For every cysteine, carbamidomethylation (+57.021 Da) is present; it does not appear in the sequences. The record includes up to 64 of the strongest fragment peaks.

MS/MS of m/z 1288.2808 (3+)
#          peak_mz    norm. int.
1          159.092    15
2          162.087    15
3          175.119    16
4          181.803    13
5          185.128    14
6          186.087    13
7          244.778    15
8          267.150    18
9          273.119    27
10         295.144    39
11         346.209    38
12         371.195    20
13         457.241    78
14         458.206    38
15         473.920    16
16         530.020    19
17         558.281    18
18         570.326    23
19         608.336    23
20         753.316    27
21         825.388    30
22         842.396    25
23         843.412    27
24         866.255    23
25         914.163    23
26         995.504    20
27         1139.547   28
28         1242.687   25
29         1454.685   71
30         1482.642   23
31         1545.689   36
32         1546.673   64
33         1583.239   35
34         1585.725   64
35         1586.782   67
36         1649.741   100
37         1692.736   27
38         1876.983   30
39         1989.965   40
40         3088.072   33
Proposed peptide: IASGQIESGIGGGTDTNSDIAGVLPHEFSWIM[Oxidation]MEAQK - toss-up, 40%; else IASGQIESGIGGGTDTNSDIAGVLPHEFSWIMM[Oxidation]EAQK - long shot, 20%
The site of the modification is ambiguous.
Peak identities for the first candidate:
159.092 immonium W
185.128 b2
273.119 int SGQ
346.209 y3
371.195 int QIE
457.241 b5
570.326 b6
753.316 y6
825.388 y13^2+
843.412 b9
995.504 b11-18
1649.741 y13
1989.965 y17

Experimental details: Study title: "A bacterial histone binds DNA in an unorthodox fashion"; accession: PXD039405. The sample: organism: Bdellovibrio bacteriovorus; material: cells; extract: whole cell extract; method: Q Exactive, HCD, 120 min gradient. Proteolytic enzyme: trypsin. Fragmentation method: HCD.